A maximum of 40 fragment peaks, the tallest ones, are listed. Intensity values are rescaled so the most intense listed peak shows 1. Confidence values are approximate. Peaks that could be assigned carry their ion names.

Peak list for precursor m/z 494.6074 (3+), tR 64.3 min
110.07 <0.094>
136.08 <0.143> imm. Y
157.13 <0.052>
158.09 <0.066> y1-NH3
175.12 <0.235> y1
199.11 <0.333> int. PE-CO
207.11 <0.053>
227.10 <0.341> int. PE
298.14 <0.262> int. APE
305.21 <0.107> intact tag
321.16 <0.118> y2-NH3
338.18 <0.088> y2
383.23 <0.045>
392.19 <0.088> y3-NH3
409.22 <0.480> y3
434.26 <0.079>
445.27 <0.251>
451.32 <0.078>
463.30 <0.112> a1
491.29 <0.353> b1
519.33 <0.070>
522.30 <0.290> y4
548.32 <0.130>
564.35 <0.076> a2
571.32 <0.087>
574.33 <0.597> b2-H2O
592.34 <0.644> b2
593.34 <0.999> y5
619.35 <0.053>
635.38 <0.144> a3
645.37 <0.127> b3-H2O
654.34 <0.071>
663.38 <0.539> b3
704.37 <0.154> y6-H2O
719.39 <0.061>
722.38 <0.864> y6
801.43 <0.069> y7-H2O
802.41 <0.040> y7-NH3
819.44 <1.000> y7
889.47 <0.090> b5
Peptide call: (+304.21)-WTAPEAIAYR [0.99]
PTMs: a TMTpro tag on the N-terminus | Precursor mass error: +0.3 ppm | Bonds covered: 9 of 9 | Order taken from the database: none

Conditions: The sample analysed here came from Rattus norvegicus. Recorded for this sample: material: hippocampus; time: aged (70 weeks old at start); tmt mix: ethanol gavage and water gavage rats; fraction: 6. The protease used was trypsin. Tandem mass spectra were obtained on Q Exactive HF.